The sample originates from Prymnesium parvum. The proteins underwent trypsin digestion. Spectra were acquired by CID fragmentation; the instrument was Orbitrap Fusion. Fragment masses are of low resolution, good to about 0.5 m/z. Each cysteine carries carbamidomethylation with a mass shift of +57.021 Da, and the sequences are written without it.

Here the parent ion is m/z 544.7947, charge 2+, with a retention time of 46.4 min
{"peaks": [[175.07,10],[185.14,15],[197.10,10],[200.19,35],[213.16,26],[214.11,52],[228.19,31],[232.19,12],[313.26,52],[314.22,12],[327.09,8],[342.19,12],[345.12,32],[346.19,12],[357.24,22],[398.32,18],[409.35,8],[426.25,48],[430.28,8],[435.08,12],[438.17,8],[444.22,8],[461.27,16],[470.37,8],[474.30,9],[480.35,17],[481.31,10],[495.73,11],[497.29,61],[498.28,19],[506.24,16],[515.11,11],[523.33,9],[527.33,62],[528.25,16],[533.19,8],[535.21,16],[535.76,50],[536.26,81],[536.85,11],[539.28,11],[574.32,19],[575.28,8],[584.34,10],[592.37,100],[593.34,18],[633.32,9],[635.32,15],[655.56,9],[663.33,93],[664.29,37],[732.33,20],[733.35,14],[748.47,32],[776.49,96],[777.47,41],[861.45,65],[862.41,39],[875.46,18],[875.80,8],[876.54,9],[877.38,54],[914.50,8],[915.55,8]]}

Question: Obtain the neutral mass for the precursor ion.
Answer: The neutral mass is 1087.575 Da, from (m/z − 1.00728) × 2.

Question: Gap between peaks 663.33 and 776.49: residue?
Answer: The peaks are 113.16 apart, matching leucine or isoleucine (L/I) with residue mass 113.08.

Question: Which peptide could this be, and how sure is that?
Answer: VNVIAGCTVR, 99%

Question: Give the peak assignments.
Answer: {"175.07": "y1+", "197.10": "b2-NH3+", "214.11": "b2+", "313.26": "b3+", "357.24": "y3-H2O+", "398.32": "a4+", "409.35": "b4-NH3+", "426.25": "b4+", "438.17": "y8++", "480.35": "b5-NH3+", "497.29": "b5+", "498.28": "b5+ isotope", "535.21": "y4+", "535.76": "precursor-H2O++", "574.32": "y5-H2O+", "592.37": "y5+", "593.34": "y5+ isotope", "663.33": "y6+", "664.29": "y6+ isotope", "776.49": "y7+", "777.47": "y7+ isotope", "875.46": "y8+", "914.50": "b9+"}